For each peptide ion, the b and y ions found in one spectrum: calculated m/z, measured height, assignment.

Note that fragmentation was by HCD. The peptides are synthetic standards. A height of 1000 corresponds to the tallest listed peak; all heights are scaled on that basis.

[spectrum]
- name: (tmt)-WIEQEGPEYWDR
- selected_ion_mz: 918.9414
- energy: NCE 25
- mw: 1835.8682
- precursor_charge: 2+
ProductMz;RA;Ion
175.119;1000;y1
290.146;60;y2
416.250;530;b1
476.225;70;y3
529.334;330;b2
639.289;290;y4
658.376;360;b3
786.435;120;b4
865.384;90;y6
915.477;490;b5
922.405;470;y7
972.499;110;b6
1179.506;120;y9
1198.594;150;b8
1308.549;100;y10
1361.657;40;b9
1421.633;90;y11
1662.764;40;b11

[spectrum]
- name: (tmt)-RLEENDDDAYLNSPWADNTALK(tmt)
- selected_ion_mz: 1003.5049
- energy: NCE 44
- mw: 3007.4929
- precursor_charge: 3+
ProductMz;RA;Ion
193.639;20;b1^2+
314.703;50;b3^2+
376.276;1000;y1
379.224;50;b4^2+
386.271;180;b1
436.245;50;b5^2+
489.360;340;y2
493.759;240;b6^2+
499.355;40;b2
551.272;300;b7^2+
560.397;200;y3
608.786;960;b8^2+
628.398;80;b3
644.304;190;b9^2+
661.445;100;y4
725.836;30;b10^2+
757.441;100;b4
775.488;90;y5
871.484;70;b5
890.514;90;y6
961.552;80;y7
986.510;230;b6
1101.537;230;b7
1216.564;590;b8
1287.601;100;b9
1450.665;60;b10

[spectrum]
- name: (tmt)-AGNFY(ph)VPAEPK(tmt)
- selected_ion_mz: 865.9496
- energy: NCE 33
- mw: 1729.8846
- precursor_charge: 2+
ProductMz;RA;Ion
301.207;130;b1
358.229;70;b2
376.276;80;y1
472.272;130;b3
473.328;1000;y2
602.371;100;y3
619.340;100;b4
673.408;20;y4
770.461;350;y5
862.370;160;b5
869.529;50;y6
961.438;190;b6
1112.559;20;y7
1129.528;40;b8
1258.571;120;b9

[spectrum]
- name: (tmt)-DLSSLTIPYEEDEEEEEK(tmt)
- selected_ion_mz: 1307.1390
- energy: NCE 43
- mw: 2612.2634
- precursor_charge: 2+
ProductMz;RA;Ion
345.197;1000;b1
376.276;400;y1
458.281;440;b2
505.318;220;y2
545.313;550;b3
632.345;800;b4
634.361;190;y3
745.429;570;b5
763.404;120;y4
846.477;460;b6
892.446;60;y5
959.561;70;b7
1021.489;60;y6
1136.516;50;y7
1265.558;20;y8
1654.717;40;y11

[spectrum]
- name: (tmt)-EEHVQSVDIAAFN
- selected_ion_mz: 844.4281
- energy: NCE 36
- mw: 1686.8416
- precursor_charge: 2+
ProductMz;RA;Ion
133.061;50;y1
280.129;60;y2
359.213;20;b1
470.240;160;b6^2+
488.255;40;b2
519.775;30;b7^2+
577.288;1000;b8^2+
625.314;150;b3
633.830;70;b9^2+
669.349;50;b10^2+
724.383;110;b4
852.441;30;b5
939.473;10;b6
1153.569;40;b8

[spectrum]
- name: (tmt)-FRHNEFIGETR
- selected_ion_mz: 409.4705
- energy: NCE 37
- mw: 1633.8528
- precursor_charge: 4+
ProductMz;RA;Ion
175.119;150;y1
262.152;30;b4^3+
267.173;20;b2^2+
276.167;460;y2
305.166;70;b5^3+
335.703;100;b3^2+
377.239;10;b1
392.724;260;b4^2+
405.209;70;y3
426.217;10;y7^2+
457.246;1000;b5^2+
462.231;670;y4
530.780;210;b6^2+
533.340;50;b2
575.315;80;y5
913.484;30;b5

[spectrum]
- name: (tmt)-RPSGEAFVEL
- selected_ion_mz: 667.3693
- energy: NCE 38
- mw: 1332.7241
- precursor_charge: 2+
ProductMz;RA;Ion
132.102;90;y1
261.145;40;y2
360.213;10;y3
378.714;190;b5^2+
386.271;90;b1
414.232;310;b6^2+
487.766;1000;b7^2+
537.301;440;b8^2+
601.822;440;b9^2+
627.378;10;b4
756.420;90;b5
827.457;180;b6
974.526;300;b7
1073.594;70;b8
1202.637;30;b9

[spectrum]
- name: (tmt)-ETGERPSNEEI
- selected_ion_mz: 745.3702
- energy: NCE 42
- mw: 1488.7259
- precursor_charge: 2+
ProductMz;RA;Ion
132.102;184;y1
359.213;1000;b1
401.716;303;b5^2+
460.260;355;b2
517.282;447;b3
550.780;145;b8^2+
615.302;316;b9^2+
646.325;921;b4
679.823;342;b10^2+
688.315;382;y6
802.426;92;b5
844.416;250;y7
973.458;79;y8
1030.480;171;y9
1131.528;474;y10

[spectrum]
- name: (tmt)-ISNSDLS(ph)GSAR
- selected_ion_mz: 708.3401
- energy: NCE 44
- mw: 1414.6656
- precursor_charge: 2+
ProductMz;RA;Ion
175.119;1000;y1
246.156;130;y2
343.254;440;b1
390.210;150;y4
430.286;250;b2
544.329;190;b3
746.388;580;b5

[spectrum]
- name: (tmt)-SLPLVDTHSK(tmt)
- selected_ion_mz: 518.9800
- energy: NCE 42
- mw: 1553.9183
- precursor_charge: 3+
ProductMz;RA;Ion
300.687;210;y3^2+
317.202;280;b1
351.211;50;y4^2+
376.276;260;y1
408.724;20;y5^2+
430.286;980;b2
463.308;1000;y2
527.339;80;b3
563.327;20;y8^2+
600.367;160;y3
640.423;450;b4
701.414;70;y4
739.492;60;b5
816.441;70;y5
854.518;170;b6
915.510;20;y6
955.566;20;b7